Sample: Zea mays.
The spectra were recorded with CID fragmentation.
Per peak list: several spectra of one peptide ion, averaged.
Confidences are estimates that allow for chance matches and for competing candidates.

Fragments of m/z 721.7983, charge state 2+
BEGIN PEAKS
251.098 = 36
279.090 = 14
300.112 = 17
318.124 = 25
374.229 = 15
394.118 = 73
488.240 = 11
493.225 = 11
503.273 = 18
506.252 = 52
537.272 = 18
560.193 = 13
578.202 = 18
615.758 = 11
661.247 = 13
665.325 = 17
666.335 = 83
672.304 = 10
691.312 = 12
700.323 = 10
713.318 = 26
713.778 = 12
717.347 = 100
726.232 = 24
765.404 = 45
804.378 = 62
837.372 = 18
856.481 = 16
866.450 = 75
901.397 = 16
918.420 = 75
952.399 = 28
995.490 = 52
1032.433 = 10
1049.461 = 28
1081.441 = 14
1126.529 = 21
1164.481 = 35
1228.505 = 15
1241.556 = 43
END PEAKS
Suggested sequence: DYDMNSPNPFDK (0.99)
Modifications: none
Chemical formula: C62H87N15O23S
Theoretical neutral mass: 1441.5820 Da
Matched intensity: 46%
Backbone bonds with an ion: 6 of 11
Peak labels:
  506.252 y4
  717.347 y6
  804.378 y7
  918.420 y8
  1049.461 y9
  1164.481 y10
  279.090 b2
  394.118 b3
  726.232 b6
  488.240 y4-H2O
  700.323 y6-NH3
  901.397 y8-NH3
  1032.433 y9-NH3
  251.098 a2